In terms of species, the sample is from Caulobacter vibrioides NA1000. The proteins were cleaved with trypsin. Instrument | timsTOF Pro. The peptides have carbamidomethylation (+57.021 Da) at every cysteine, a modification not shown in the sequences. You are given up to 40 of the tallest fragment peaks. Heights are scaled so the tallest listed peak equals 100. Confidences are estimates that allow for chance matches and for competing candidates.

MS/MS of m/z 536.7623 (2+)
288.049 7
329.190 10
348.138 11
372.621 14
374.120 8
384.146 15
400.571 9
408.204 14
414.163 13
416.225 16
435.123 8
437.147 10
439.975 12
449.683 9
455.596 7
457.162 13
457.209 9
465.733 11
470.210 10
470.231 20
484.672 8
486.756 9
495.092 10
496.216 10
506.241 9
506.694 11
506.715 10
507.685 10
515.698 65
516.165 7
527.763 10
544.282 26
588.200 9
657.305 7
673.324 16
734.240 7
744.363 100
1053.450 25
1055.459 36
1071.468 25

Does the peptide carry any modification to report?
No reportable modification.

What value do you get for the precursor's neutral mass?
The m/z less the proton mass (1.00728), all multiplied by 2, is 1071.510 Da.

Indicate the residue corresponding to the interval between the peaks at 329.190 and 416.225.
Delta = 87.035; match: serine (S) (residue mass 87.032).

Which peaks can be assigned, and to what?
{"y3": 329.190, "y4": 416.225, "y5": 544.282, "y6": 673.324, "y7": 744.363, "y8++": 465.733, "b6": 657.305, "y8-NH3++": 457.209, "parent-H2O++": 527.763}

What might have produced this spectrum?
AAWAEQSGPR (confidence 0.99)

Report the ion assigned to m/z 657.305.
The peak at m/z 657.305 is the ion b6, which here means the first 6 residues (AAWAEQ), charge 1+.